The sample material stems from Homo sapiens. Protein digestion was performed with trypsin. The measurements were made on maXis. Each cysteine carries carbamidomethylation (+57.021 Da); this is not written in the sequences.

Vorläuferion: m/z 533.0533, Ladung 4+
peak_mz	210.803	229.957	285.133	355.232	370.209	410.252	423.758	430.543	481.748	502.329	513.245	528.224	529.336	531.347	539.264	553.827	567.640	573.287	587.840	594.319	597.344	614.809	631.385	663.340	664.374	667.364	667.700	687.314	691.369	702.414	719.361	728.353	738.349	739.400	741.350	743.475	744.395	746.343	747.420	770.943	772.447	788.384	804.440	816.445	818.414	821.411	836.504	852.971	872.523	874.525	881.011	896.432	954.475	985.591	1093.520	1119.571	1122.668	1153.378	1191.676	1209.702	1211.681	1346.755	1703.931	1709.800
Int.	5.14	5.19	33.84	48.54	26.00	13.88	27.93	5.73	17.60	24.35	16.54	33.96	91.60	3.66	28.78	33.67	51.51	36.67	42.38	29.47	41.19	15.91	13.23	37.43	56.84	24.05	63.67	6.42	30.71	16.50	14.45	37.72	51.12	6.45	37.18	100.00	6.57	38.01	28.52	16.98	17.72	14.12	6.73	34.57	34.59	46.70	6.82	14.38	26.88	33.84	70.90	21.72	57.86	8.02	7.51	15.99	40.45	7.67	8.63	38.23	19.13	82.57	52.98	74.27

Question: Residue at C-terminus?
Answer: Arginine, i.e. R.

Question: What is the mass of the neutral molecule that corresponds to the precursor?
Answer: 2128.184 Da. Working: subtract the proton mass 1.00728 from the m/z, then multiply by 4.

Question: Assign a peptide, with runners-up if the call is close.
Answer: LQPSPLFHSHLETLQLLR (prob. 99%)

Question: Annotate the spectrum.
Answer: 355.232 [int LQL], 529.336 [y4], 719.361 [int PLFHSH], 743.475 [y6], 744.395 [b13^2], 747.420 [y12^2], 872.523 [y7], 985.591 [y8], 1122.668 [y9], 1191.676 [y10-H2O], 1209.702 [y10], 1346.755 [y11], 1703.931 [y14]